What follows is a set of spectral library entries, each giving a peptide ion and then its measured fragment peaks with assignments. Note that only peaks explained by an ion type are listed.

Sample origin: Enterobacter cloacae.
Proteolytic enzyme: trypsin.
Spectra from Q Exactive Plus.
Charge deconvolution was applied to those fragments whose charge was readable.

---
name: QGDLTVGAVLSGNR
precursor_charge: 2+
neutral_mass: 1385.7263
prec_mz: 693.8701
peakList:
  - x: 101.072
    i: 9
    ion: "a1"
  - x: 158.092
    i: 5
    ion: "a2"
  - x: 175.119
    i: 16
    ion: "y1"
  - x: 186.088
    i: 8
    ion: "b2"
  - x: 228.135
    i: 5
    ion: "int(VGA)"
  - x: 283.104
    i: 8
    ion: "b3-18"
  - x: 284.087
    i: 5
    ion: "b3-17"
  - x: 301.115
    i: 19
    ion: "b3"
  - x: 433.218
    i: 9
    ion: "y4"
  - x: 498.220
    i: 12
    ion: "b5-17"
  - x: 546.302
    i: 13
    ion: "y5"
  - x: 645.370
    i: 12
    ion: "y6"
  - x: 716.408
    i: 13
    ion: "y7"
  - x: 773.427
    i: 100
    ion: "y8"
  - x: 872.496
    i: 48
    ion: "y9"
  - x: 973.545
    i: 28
    ion: "y10"
  - x: 1086.636
    i: 7
    ion: "y11"
  - x: 1201.661
    i: 5
    ion: "y12"
Probability: 99%

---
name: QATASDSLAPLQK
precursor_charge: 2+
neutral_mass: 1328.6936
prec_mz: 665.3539
peakList:
  - x: 101.072
    i: 14
    ion: "a1"
  - x: 129.103
    i: 5
    ion: "y1-18"
  - x: 130.086
    i: 4
    ion: "y1-17"
  - x: 145.097
    i: 4
    ion: "int(AT-28)"
  - x: 147.113
    i: 8
    ion: "y1"
  - x: 155.082
    i: 14
    ion: "int(AT-18)"
  - x: 172.108
    i: 22
    ion: "a2"
  - x: 173.092
    i: 5
    ion: "int(AT)"
  - x: 182.093
    i: 11
    ion: "b2-18"
  - x: 183.077
    i: 6
    ion: "b2-17"
  - x: 200.103
    i: 20
    ion: "b2"
  - x: 211.144
    i: 4
    ion: "int(PL)"
  - x: 257.161
    i: 7
    ion: "y2-18"
  - x: 258.145
    i: 13
    ion: "y2-17"
  - x: 275.172
    i: 14
    ion: "y2"
  - x: 283.140
    i: 8
    ion: "b3-18"
  - x: 284.124
    i: 20
    ion: "b3-17"
  - x: 301.151
    i: 8
    ion: "b3"
  - x: 339.203
    i: 16
    ion: "int(PLQ)"
  - x: 354.178
    i: 5
    ion: "b4-18"
  - x: 355.161
    i: 10
    ion: "b4-17"
  - x: 388.257
    i: 4
    ion: "y3"
  - x: 442.192
    i: 6
    ion: "b5-17"
  - x: 468.284
    i: 5
    ion: "y4-17"
  - x: 485.309
    i: 100
    ion: "y4"
  - x: 556.237
    i: 6
    ion: "b6-18"
  - x: 556.346
    i: 26
    ion: "y5"
  - x: 644.252
    i: 6
    ion: "b7-17"
  - x: 669.430
    i: 8
    ion: "y6"
  - x: 756.346
    i: 5
    ion: "b8-18"
  - x: 756.462
    i: 18
    ion: "y7"
  - x: 827.390
    i: 27
    ion: "b9-18"
  - x: 871.489
    i: 19
    ion: "y8"
  - x: 940.511
    i: 3
    ion: "y9-18"
  - x: 958.521
    i: 37
    ion: "y9"
  - x: 1029.557
    i: 17
    ion: "y10"
  - x: 1037.526
    i: 6
    ion: "b11-18"
  - x: 1130.606
    i: 26
    ion: "y11"
Probability: 99%

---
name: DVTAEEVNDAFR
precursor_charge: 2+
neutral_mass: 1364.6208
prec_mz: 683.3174
peakList:
  - x: 102.055
    i: 16
    ion: "imm E"
  - x: 120.081
    i: 62
    ion: "imm F"
  - x: 158.092
    i: 13
    ion: "y1-17"
  - x: 175.119
    i: 61
    ion: "y1"
  - x: 187.108
    i: 83
    ion: "a2"
  - x: 215.103
    i: 49
    ion: "b2"
  - x: 298.139
    i: 27
    ion: "b3-18"
  - x: 316.150
    i: 18
    ion: "b3"
  - x: 322.188
    i: 12
    ion: "y2"
  - x: 369.177
    i: 24
    ion: "b4-18"
  - x: 393.222
    i: 21
    ion: "y3"
  - x: 622.293
    i: 63
    ion: "y5"
  - x: 721.364
    i: 38
    ion: "y6"
  - x: 850.405
    i: 76
    ion: "y7"
  - x: 979.448
    i: 100
    ion: "y8"
  - x: 1050.484
    i: 69
    ion: "y9"
  - x: 1151.538
    i: 40
    ion: "y10"
Probability: 99%

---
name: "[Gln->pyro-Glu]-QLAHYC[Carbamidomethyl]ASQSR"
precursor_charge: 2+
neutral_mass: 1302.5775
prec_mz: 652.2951
peakList:
  - x: 110.072
    i: 46
    ion: "imm H"
  - x: 136.076
    i: 8
    ion: "imm Y"
  - x: 158.092
    i: 3
    ion: "y1-17"
  - x: 175.119
    i: 10
    ion: "y1"
  - x: 405.225
    i: 19
    ion: "a4"
  - x: 433.220
    i: 24
    ion: "b4"
  - x: 477.243
    i: 5
    ion: "y4"
  - x: 548.281
    i: 9
    ion: "y5"
  - x: 568.288
    i: 7
    ion: "a5"
  - x: 596.282
    i: 6
    ion: "b5"
  - x: 643.788
    i: 3
    ion: "p-17^2"
  - x: 708.310
    i: 31
    ion: "y6"
  - x: 871.372
    i: 42
    ion: "y7"
  - x: 1008.431
    i: 30
    ion: "y8"
  - x: 1303.579
    i: 100
    ion: "p"
Probability: 99%

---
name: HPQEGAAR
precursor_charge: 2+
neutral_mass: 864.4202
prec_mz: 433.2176
peakList:
  - x: 70.066
    i: 21
    ion: "imm P"
  - x: 110.072
    i: 75
    ion: "imm H"
  - x: 112.087
    i: 2
    ion: "imm R-17"
  - x: 158.093
    i: 3
    ion: "y1-17"
  - x: 175.119
    i: 9
    ion: "y1"
  - x: 198.125
    i: 2
    ion: "int(PQ-28)"
  - x: 217.109
    i: 3
    ion: "b2-18"
  - x: 226.120
    i: 6
    ion: "int(PQ)"
  - x: 229.130
    i: 2
    ion: "y2-17"
  - x: 235.119
    i: 20
    ion: "b2"
  - x: 345.168
    i: 10
    ion: "b3-18"
  - x: 355.162
    i: 1
    ion: "int(PQE)"
  - x: 374.215
    i: 9
    ion: "y4"
  - x: 485.250
    i: 1
    ion: "y5-18"
  - x: 503.258
    i: 21
    ion: "y5"
  - x: 613.305
    i: 1
    ion: "y6-18"
  - x: 614.290
    i: 6
    ion: "y6-17"
  - x: 631.317
    i: 23
    ion: "y6"
  - x: 691.313
    i: 1
    ion: "b7"
  - x: 711.344
    i: 9
    ion: "y7-17"
  - x: 728.370
    i: 100
    ion: "y7"
  - x: 865.430
    i: 22
    ion: "p"
Probability: 99%